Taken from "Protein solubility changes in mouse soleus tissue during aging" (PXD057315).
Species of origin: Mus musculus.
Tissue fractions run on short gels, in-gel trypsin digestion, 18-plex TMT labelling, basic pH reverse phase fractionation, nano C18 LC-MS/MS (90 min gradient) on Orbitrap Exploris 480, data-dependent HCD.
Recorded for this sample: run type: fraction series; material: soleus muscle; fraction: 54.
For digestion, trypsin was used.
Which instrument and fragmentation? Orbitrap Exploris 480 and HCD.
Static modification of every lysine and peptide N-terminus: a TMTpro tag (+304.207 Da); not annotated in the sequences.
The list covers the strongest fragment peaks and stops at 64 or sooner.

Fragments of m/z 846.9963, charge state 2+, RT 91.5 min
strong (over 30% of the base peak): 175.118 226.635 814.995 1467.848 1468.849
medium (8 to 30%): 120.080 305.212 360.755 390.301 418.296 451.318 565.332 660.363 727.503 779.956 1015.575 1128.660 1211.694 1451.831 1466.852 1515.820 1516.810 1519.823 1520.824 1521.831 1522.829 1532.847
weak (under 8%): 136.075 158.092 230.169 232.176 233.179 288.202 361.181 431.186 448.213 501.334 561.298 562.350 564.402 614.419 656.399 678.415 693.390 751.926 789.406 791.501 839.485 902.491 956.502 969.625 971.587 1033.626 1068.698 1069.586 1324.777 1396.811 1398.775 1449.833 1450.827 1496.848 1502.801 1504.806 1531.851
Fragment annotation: 175.118 = y1; 361.181 = y3; 448.213 = y4; 561.298 = y5; 660.363 = y6; 789.406 = y7; 902.491 = y8; 1015.575 = y9; 1128.660 = y10; 418.296 = b1; 565.332 = b2; 678.415 = b3; 791.501 = b4; 1033.626 = b6; 158.092 = y1-NH3; 431.186 = y4-NH3; 1211.694 = y11-CH4SO; 501.334 = b2-CH4SO; 614.419 = b3-CH4SO; 727.503 = b4-CH4SO; 969.625 = b6-CH4SO; 1068.698 = b7-CH4SO; 390.301 = a1; 814.995 = parent-CH4SO(2+); 305.212 = whole tag
Putative IDs:
- LM[Oxidation]LLLEVISGER, 0.99
Modifications: oxidation on M2
Chemical formula: C69[13C]7H134N16[15N]2O22S
Share of listed intensity explained: 35%
Bonds covered: 10 of 11
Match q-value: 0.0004